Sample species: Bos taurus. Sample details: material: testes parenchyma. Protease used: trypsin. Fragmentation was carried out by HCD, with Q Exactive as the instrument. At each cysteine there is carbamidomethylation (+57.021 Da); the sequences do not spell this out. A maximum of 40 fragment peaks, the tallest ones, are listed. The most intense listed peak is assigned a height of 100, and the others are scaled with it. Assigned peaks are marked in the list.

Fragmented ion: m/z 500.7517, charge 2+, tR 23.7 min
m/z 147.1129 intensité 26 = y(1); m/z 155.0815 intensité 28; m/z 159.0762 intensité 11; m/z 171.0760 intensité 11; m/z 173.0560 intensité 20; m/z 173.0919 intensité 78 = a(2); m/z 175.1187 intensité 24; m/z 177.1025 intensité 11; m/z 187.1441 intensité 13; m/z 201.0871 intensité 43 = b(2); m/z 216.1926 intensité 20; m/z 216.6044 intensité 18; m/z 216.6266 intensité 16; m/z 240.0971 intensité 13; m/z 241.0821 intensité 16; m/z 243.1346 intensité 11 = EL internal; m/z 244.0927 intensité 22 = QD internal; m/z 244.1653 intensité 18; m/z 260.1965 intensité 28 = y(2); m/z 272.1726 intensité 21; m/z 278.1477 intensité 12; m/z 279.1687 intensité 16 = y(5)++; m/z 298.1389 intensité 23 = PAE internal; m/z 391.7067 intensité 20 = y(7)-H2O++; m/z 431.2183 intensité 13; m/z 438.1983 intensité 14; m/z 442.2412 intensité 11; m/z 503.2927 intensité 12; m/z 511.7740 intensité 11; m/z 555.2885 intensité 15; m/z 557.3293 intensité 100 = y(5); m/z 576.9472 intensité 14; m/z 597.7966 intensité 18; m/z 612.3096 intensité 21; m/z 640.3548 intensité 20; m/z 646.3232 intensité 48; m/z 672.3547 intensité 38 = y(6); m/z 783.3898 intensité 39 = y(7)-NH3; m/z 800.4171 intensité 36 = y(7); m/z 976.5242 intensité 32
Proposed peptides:
* AEQDPAELK: 99%
Elemental formula: C42H69N11O17
Monoisotopic mass: 999.4873 Da
Backbone bonds with an ion: 5 of 8
Protein: Ribosome binding protein 1 (RRBP1, F1MDC1)
Precursor neutral mass: 999.489 Da